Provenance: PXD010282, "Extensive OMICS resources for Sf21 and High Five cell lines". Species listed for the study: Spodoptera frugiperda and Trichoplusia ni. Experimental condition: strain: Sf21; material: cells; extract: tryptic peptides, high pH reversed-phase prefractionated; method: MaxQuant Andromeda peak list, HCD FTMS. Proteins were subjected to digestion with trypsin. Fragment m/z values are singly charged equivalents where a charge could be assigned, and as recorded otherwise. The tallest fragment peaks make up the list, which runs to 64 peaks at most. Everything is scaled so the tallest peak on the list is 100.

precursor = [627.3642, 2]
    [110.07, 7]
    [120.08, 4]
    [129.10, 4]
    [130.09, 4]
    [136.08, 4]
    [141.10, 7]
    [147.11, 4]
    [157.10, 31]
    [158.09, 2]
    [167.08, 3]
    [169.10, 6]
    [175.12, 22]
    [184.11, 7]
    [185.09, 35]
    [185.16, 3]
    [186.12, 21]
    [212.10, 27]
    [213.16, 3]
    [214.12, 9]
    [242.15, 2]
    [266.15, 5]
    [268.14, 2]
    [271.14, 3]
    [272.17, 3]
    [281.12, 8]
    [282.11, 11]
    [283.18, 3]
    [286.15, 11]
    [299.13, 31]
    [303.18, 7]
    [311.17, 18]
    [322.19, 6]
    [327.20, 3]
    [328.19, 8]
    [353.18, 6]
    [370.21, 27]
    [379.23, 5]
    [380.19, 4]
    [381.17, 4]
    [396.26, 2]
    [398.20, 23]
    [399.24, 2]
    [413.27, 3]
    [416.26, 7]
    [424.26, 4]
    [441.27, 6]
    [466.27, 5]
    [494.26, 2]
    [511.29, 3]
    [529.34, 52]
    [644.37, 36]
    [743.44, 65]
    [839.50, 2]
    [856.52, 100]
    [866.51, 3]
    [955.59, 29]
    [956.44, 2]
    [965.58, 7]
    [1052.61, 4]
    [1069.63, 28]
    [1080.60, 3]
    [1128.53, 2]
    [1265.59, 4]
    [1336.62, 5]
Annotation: a2 (157.10) | y1-NH3 (158.09) | b2-H2O (167.08) | y1 (175.12) | internal-PN-CO (184.11) | b2 (185.09) | internal-VL-CO (185.16) | internal-NV-CO (186.12) | internal-PN (212.10) | internal-VL (213.16) | internal-NV (214.12) | internal-IQ (242.15) | a3 (271.14) | b3-H2O (281.12) | b3-NH3 (282.11) | y2-NH3 (286.15) | b3 (299.13) | y2 (303.18) | internal-PNV (311.17) | internal-NVL (327.20) | internal-LVD (328.19) | a4 (370.21) | b4-H2O (380.19) | b4-NH3 (381.17) | b4 (398.20) | y3-NH3 (399.24) | y3 (416.26) | internal-PNVL (424.26) | internal-LVDL (441.27) | b5-NH3 (494.26) | b5 (511.29) | y4 (529.34) | y5 (644.37) | y6 (743.44) | y7-NH3 (839.50) | y7 (856.52) | y8 (955.59) | y9-NH3 (1052.61) | y9 (1069.63)
ID: SPNVLVDLIQR [very strong, 99%]
Monoisotopic mass: 1252.7139 Da
Mass error: -0.1 ppm
Backbone bonds with an ion: 9 of 10
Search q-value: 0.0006
Residues whose order the peaks leave open: S1-P2